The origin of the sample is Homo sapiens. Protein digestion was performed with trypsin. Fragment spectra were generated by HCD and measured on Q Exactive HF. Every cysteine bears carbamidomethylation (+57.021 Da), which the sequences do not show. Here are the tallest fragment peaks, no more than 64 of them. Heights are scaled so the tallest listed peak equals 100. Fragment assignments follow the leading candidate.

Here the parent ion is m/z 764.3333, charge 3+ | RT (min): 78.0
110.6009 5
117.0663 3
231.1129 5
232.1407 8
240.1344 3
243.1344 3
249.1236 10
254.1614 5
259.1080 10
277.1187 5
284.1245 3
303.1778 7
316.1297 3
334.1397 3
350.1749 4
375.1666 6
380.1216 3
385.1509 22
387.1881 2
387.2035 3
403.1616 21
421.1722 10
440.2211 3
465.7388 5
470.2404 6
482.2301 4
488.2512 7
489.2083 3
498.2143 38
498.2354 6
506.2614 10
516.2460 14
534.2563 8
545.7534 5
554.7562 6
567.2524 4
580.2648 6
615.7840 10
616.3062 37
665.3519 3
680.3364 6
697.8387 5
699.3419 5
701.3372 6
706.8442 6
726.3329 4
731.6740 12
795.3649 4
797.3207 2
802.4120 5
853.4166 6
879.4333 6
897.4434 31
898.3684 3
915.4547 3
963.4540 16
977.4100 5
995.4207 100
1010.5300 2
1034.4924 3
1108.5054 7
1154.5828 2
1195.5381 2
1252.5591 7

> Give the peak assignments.
y2 232.1407, y5 567.2524, y6 680.3364, y7 795.3649, y9 963.4540, y9²⁺ 482.2301, y10 1034.4924, b2 254.1614, b5 665.3519, b6 802.4120, b7²⁺ 465.7388, b8²⁺ 545.7534, b9-H3PO4²⁺ 580.2648, b10-H3PO4²⁺ 615.7840, b13-H2O²⁺ 797.3207, precursor-H3PO4³⁺ 731.6740

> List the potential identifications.
RPWPQHQCS[Phospho]APADLGYDGR
Confidence: confident, 99%

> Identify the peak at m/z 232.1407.
mz=232.1407; ion=y2; description=the last 2 residues (GR), charge 1+